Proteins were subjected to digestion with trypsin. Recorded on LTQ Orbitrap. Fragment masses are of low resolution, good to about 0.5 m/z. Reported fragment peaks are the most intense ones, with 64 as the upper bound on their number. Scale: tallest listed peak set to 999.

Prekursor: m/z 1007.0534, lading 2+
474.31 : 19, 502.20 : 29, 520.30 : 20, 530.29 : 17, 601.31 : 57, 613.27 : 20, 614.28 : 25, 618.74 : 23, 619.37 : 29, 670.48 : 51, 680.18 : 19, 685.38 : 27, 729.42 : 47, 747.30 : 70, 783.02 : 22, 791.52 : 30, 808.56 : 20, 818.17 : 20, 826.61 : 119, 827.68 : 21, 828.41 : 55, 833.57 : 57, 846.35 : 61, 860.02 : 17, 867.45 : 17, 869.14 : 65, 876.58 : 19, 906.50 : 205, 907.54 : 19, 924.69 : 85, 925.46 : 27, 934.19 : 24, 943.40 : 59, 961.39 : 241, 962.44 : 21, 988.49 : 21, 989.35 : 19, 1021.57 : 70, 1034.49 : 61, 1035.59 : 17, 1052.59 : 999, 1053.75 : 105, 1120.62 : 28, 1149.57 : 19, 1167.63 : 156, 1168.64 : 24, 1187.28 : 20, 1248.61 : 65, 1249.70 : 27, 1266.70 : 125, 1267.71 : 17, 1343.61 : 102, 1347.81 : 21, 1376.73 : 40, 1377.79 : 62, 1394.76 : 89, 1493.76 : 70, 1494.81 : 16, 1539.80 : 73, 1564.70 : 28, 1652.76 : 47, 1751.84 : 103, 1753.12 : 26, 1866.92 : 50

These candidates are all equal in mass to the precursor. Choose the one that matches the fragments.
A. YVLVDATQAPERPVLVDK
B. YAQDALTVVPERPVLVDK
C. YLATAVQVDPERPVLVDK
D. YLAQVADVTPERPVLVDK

Answer: C
A count of matched b and y ions gives 14 for A, 14 for B, 26 for C and 17 for D.

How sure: firm, 99%
Identified fragments: {"y4": 474.31, "b5-18": 502.20, "b5": 520.30, "b6-18": 601.31, "b6": 619.37, "y6": 670.48, "b7-18": 729.42, "b7": 747.30, "y14^2+": 783.02, "y7-18": 808.56, "y7": 826.61, "y7 M+1": 827.68, "b8-18": 828.41, "y15^2+": 833.57, "b8": 846.35, "y16^2+": 869.14, "b9-18": 943.40, "b9": 961.39, "b9 M+1": 962.44, "y9-18": 1034.49, "y9": 1052.59, "y9 M+1": 1053.75, "y10-18": 1149.57, "y10": 1167.63, "y10 M+1": 1168.64, "y11-18": 1248.61, "y11": 1266.70, "y11 M+1": 1267.71, "b12": 1343.61, "y12-18": 1376.73, "y12-17": 1377.79, "y12": 1394.76, "y13": 1493.76, "y13 M+1": 1494.81, "b14": 1539.80, "y14": 1564.70, "b15": 1652.76, "b16": 1751.84, "b17": 1866.92}